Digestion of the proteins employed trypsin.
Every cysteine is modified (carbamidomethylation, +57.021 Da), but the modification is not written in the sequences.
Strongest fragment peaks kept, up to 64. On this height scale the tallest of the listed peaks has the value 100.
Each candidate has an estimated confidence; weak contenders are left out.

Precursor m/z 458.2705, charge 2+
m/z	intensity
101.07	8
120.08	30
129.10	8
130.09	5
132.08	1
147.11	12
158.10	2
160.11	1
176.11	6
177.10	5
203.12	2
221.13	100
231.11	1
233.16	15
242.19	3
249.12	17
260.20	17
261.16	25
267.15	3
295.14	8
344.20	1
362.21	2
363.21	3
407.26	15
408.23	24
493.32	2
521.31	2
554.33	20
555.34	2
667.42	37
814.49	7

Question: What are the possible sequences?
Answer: TFLFFLK, near certain, 99%

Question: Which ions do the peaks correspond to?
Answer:
| m/z | ion |
|---|---|
| 120.08 | imm. F |
| 129.10 | y_1-H2O |
| 130.09 | y_1-NH3 |
| 147.11 | y_1 |
| 221.13 | a_2 |
| 231.11 | b_2-H2O |
| 233.16 | internal FL-CO |
| 242.19 | y_2-H2O |
| 249.12 | b_2 |
| 260.20 | y_2 |
| 261.16 | internal FL |
| 267.15 | internal FF-CO |
| 295.14 | internal FF |
| 344.20 | b_3-H2O |
| 362.21 | b_3 |
| 407.26 | y_3 |
| 408.23 | internal FLF |
| 521.31 | internal LFFL |
| 554.33 | y_4 |
| 667.42 | y_5 |
| 814.49 | y_6 |

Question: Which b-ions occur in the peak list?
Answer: b2 and b3.

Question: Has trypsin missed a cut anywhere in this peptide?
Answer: Missed sites: 0.